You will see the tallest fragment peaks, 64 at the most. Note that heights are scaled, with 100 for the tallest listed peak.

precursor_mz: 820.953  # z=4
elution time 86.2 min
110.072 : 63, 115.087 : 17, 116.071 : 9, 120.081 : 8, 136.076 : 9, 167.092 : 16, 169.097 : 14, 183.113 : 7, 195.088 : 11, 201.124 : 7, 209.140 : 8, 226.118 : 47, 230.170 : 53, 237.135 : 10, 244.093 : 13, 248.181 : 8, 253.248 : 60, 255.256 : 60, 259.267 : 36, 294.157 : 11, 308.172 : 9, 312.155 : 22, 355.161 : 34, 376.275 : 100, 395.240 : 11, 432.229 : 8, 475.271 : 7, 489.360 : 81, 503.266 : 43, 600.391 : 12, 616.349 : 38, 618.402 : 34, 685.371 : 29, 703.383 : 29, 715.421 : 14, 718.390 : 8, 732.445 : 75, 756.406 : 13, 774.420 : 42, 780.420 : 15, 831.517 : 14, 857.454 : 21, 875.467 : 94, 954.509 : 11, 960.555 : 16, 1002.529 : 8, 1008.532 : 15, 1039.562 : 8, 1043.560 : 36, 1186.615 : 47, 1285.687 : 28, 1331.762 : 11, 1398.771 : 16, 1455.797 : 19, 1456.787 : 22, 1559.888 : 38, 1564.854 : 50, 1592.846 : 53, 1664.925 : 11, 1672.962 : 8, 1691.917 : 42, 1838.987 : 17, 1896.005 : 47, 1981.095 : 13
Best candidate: (+229.16)-DSAISATPAE(+14.02)VLGHVFGLSPQEVNELK(+229.16), 0.90
Formula: C141[13C]8H240N34[15N]2O46 | Calculated monoisotopic mass: 3279.7757 Da | Cleavages seen: 21 of 26 | Neutral mass: 3279.783 Da
Explained peaks:
376.275,y(1)
489.360,y(2)
618.402,y(3)
732.445,y(4)
831.517,y(5)
960.555,y(6)
432.229,b(2)
503.266,b(3)
616.349,b(4)
703.383,b(5)
774.420,b(6)
875.467,b(7)
1043.560,b(9)
1186.615,b(10)
1285.687,b(11)
1398.771,b(12)
1455.797,b(13)
1592.846,b(14)
1691.917,b(15)
1838.987,b(16)
1896.005,b(17)
600.391,y(3)-H2O
715.421,y(4)-NH3
685.371,b(5)-H2O
756.406,b(6)-H2O
857.454,b(7)-H2O
954.509,b(8)-H2O
1039.562,b(19)-H2O(2+)
475.271,a(3)
1564.854,a(14)
167.092,internal-GH-CO
169.097,internal-PA
183.113,internal-IS-H2O
195.088,internal-GH
201.124,internal-IS
209.140,internal-HV-CO
226.118,internal-PQ
237.135,internal-HV
244.093,internal-NE
294.157,internal-GHV
308.172,internal-LGH
312.155,internal-PAE(+14.02)
355.161,internal-PQE
110.072,imm(H)
120.081,imm(F)
230.170,cleaved tag

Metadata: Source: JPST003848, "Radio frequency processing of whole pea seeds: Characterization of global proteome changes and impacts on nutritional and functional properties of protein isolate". The biological material was derived from Lathyrus oleraceus subsp. oleraceus. Experimental condition: material: seed protein isolate. Proteins were digested with trypsin. Measurements were performed with Q Exactive as the instrument.